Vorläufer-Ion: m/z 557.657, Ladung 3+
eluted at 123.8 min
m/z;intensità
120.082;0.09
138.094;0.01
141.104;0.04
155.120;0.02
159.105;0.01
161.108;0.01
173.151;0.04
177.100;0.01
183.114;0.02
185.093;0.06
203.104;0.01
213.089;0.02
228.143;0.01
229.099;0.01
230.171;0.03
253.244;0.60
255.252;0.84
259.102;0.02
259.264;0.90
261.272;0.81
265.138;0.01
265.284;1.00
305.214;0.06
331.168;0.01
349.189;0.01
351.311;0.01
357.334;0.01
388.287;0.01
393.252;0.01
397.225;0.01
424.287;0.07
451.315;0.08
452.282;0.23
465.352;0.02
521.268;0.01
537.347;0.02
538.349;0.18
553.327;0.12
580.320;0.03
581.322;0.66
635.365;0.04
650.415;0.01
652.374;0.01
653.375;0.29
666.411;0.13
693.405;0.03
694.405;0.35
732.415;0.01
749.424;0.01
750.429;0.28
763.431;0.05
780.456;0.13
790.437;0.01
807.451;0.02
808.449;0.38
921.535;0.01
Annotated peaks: 451.315 -> y1, 538.349 -> y2, 653.375 -> y3, 750.429 -> y4, 452.282 -> b1, 581.322 -> b2, 694.405 -> b3, 808.449 -> b4, 921.535 -> b5, 635.365 -> y3-H2O, 732.415 -> y4-H2O, 790.437 -> b4-H2O, 424.287 -> a1, 553.327 -> a2, 666.411 -> a3, 780.456 -> a4, 120.082 -> F immonium, 305.214 -> cleaved tag
Candidates, best first:
1) (tmtpro)-FELNLPDSK(tmtpro) (prob. 0.99)
Modified residues: a TMTpro tag on the N-terminus and a TMTpro tag on K9
Chemical formula: C64[13C]14H125N13[15N]4O22
Monoisotopic mass: 1669.9536 Da
Share of listed intensity explained: 40%
Observed mass: 1669.949 Da
Termini: one end was not made by the enzyme
Residues the ladder does not order: none

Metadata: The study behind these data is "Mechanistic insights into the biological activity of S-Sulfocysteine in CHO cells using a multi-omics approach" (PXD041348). The origin of the sample is Cricetulus griseus. Experimental condition: run type: fraction series; strain: CHO-K1 GS; material: cells; extract: tryptic peptides, high pH reversed-phase fraction; fraction: fraction 3. Proteolytic enzyme: trypsin. The instrument used was timsTOF Pro.